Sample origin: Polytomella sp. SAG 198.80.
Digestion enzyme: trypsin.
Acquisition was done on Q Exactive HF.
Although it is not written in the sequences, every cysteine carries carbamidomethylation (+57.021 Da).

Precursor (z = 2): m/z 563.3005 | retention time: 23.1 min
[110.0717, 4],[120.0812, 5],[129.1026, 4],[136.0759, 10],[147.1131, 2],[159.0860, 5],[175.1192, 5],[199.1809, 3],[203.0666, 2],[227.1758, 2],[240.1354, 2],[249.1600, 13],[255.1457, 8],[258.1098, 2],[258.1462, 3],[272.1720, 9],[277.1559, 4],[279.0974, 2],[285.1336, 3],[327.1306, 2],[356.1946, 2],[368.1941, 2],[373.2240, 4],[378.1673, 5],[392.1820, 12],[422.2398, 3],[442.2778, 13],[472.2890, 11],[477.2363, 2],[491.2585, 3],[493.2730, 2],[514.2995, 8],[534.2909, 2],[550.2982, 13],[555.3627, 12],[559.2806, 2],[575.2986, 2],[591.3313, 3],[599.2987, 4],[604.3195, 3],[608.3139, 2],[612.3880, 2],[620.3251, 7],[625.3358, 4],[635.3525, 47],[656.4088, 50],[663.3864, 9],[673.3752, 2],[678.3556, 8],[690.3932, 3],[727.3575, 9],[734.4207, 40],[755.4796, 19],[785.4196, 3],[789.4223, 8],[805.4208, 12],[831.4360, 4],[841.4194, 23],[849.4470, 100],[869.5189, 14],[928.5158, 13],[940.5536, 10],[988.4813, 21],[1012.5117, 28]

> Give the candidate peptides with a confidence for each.
LYDVYVTPR (secure)

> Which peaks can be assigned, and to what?
y1+ +R 175.1192 | y2+ +P 272.1720 | y3+ +T 373.2240 | y4+ +V 472.2890 | y5+ +Y 635.3525 | y6+ +V 734.4207 | y7+ +D 849.4470 | y8+ +Y 1012.5117 | b2+ +LY 277.1559 | b3+ +D 392.1820 | y2-NH3+ 255.1457 | y3-NH3+ 356.1946 | y7-H2O+ 831.4360 | a2+ 249.1600 | int. YD 279.0974 | int. YDV 378.1673 | int. DVYV 477.2363 | Imm-Y 136.0759

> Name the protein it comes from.
Protein kinase domain-containing protein (PPAR00522_LOCUS12280, A0A7S0YHC5, Polytomella parva), residues 87 to 95.

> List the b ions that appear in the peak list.
b2 and b3.

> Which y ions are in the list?
y1, y2, y3, y4, y5, y6, y7 and y8.